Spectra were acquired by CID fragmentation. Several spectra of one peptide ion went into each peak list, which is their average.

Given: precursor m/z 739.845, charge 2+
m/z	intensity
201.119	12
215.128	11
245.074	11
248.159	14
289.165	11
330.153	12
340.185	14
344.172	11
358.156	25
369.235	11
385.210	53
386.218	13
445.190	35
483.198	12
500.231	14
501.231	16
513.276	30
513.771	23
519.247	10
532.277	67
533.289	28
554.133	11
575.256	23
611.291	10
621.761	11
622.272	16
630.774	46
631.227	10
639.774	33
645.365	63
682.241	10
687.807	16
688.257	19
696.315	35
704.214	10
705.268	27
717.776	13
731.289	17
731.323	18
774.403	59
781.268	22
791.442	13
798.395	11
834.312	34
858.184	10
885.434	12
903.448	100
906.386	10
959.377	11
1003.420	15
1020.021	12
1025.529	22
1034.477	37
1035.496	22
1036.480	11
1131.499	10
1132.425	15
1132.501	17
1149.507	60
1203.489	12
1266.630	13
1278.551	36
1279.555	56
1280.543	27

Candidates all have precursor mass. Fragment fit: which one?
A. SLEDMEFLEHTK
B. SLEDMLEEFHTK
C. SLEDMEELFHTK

Final answer: C, SLEDMEELFHTK. Ion types: b and y; matched: 14 for A, 13 for B and 17 for C.

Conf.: high, 99%
Matched peaks: 903.448 = y7; 532.277 = y4; 645.365 = y5; 1149.507 = y9; 774.403 = y6; 1279.555 = y10 isotope; 385.210 = y3; 630.774 = y10-H2O++; 1034.477 = y8; 1278.551 = y10; 445.190 = b4; 696.315 = y11++; 834.312 = b7; 639.774 = y10++; 533.289 = y4 isotope; 1280.543 = y10 2nd isotope; 705.268 = b6; 358.156 = internal-LED; 575.256 = y9++; 1035.496 = y8 isotope; 731.323 = prec-NH3++; 1132.501 = y9-NH3; 687.807 = y11-NH3++; 248.159 = y2; 386.218 = y3 isotope; 885.434 = y7-H2O; 201.119 = b2; 330.153 = b3; 245.074 = internal-ED; 1131.499 = y9-H2O